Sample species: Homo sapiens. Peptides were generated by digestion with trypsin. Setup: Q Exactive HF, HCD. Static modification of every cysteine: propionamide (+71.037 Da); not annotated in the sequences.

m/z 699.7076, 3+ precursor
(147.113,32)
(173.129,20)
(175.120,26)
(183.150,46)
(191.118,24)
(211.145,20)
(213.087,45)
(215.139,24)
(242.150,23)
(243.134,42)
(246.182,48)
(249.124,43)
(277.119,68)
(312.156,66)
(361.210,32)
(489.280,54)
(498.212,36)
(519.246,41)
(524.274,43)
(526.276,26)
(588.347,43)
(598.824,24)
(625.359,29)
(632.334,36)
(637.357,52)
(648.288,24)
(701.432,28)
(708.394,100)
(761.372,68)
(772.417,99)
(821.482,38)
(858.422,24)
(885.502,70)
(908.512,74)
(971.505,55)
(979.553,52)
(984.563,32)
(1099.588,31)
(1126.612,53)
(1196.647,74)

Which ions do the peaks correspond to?
147.113 → y1 +K
246.182 → y2 +V
361.210 → y3 +D
524.274 → y4 +Y
637.357 → y5 +L
708.394 → y6 +A
821.482 → y7 +L
908.512 → y8 +S
979.553 → y9 +A
1126.612 → y10 +F
277.119 → b2 +FE
519.246 → b4 +IE
632.334 → b5 +I
761.372 → b6 +E
858.422 → b7 +P
971.505 → b8 +I
249.124 → a2
183.150 → PI-CO internal
211.145 → PI internal
215.139 → EI-CO internal
243.134 → EI internal

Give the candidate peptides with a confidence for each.
FEIEIEPIFASLALYDVK
Confidence: high, 90%
Also possible: FEIEIEPLFASIALYDVK - very low, 10%

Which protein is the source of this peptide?
Dedicator of cytokinesis protein 7 (DOCK7, Q96N67), residues 274 to 291 (shared; other genes: 1).

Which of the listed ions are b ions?
b2, b4, b5, b6, b7 and b8.

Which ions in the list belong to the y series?
y1, y2, y3, y4, y5, y6, y7, y8, y9 and y10.

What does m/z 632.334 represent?
At m/z 632.334: b5, corresponding to the first 5 residues (FEIEI), charge 1+.